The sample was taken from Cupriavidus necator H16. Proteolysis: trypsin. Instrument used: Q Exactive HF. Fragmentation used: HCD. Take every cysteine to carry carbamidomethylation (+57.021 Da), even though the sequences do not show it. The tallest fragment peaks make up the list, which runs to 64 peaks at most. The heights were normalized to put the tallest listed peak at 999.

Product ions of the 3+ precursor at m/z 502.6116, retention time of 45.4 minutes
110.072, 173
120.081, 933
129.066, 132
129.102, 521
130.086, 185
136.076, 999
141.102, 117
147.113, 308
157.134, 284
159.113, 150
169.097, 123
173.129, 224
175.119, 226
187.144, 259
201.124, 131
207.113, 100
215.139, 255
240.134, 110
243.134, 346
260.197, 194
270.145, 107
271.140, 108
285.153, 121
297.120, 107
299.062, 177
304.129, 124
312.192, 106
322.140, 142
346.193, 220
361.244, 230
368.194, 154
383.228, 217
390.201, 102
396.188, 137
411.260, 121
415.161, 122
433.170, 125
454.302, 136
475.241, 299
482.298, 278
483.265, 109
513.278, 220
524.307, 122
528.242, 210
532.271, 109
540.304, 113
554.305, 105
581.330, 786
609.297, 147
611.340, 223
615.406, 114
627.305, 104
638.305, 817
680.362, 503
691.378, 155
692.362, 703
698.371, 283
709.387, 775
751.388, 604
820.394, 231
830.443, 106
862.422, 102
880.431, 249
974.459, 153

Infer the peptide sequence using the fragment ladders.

For precursor m/z 502.6116 and charge 3+: neutral mass 1504.813 Da.

With water plus a proton (19.018) as the starting point, the y ladder from the C-terminus reads:
y1 147.113: +128.095 = K
y2 260.197: +113.084 = L/I
y3 361.244: +101.047 = T
y4 524.307: +163.063 = Y
y5 581.330: +57.023 = G
y6 709.387: +128.057 = Q
The last y ion falls 796.43 short of MH+, which corresponds to an open gap

b series read N-terminus first; origin at a proton (1.007):
b2 169.097: +168.090 = a mass that would fit A + P
b3 270.145: +101.048 = T
b4 383.228: +113.083 = L/I
b5 482.298: +99.070 = V
b6 611.340: +129.042 = E
b7 698.371: +87.031 = S

Between the cleavages of b 698.371 and y 709.387, by the precursor mass: 99.07 = V

From these steps alone: [168.090]TLVESVQGYTLK. Each L may be isoleucine.

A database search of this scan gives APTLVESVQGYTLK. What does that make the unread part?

AP accounts for the 168.090 gap (calc. 168.090).
Peptide mass: 1504.814 Da (calculated).

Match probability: 0.99
Fragment matches: 129.102 -> y1-18, 130.086 -> y1-17, 136.076 -> imm Y, 141.102 -> a2, 147.113 -> y1, 169.097 -> b2, 187.144 -> int(TL-28), 215.139 -> int(TL), 260.197 -> y2, 270.145 -> b3, 285.153 -> int(VQG), 304.129 -> int(GYT-18), 312.192 -> int(PTL), 322.140 -> int(GYT), 346.193 -> y6-18^2, 361.244 -> y3, 383.228 -> b4, 411.260 -> int(PTLV), 454.302 -> a5, 482.298 -> b5, 524.307 -> y4, 540.304 -> int(PTLVE), 581.330 -> y5, 611.340 -> b6, 680.362 -> b7-18, 691.378 -> y6-18, 692.362 -> y6-17, 698.371 -> b7, 709.387 -> y6